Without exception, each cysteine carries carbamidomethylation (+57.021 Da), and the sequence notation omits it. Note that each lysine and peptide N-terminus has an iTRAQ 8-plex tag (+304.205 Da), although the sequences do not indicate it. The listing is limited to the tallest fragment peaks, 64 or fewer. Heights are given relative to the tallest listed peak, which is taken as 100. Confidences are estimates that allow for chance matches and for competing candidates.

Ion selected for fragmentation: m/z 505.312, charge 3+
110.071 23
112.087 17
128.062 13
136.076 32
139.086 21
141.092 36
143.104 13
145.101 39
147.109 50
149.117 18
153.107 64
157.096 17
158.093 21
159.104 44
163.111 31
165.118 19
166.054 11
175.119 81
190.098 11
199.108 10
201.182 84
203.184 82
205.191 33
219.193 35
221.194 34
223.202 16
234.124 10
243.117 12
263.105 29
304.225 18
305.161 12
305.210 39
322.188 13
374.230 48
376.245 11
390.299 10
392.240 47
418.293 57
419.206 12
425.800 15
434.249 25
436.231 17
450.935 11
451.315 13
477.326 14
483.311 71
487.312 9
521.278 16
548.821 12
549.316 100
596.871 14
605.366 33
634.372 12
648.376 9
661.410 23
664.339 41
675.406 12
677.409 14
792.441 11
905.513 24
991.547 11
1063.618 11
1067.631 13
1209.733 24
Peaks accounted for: 175.119 [y1] | 322.188 [y2] | 436.231 [y3] | 549.316 [y4] | 664.339 [y5] | 548.821 [y6 2+] | 418.293 [b1] | 425.800 [b2 2+] | 483.311 [b3 2+] | 596.871 [b5 2+] | 158.093 [y1-NH3] | 305.161 [y2-NH3] | 419.206 [y3-NH3] | 661.410 [b6-H2O 2+] | 390.299 [a1] | 112.087 [Imm-R-NH3] | 305.210 [intact tag]
Top hit: LKDINFR (near certain)
Chemical formula: C55[13C]14H116N18[15N]2O17; Calculated monoisotopic mass: 1512.9238 Da; Cleavages seen: 6 of 6; Neutral mass: 1512.914 Da

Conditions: The sample was obtained from Capra hircus. Sample conditions: strain: Anhui white goat; material: ovary; itraq mix: prepubertal and pubertal ovaries. Proteolysis was carried out with trypsin. Recorded on Q Exactive HF.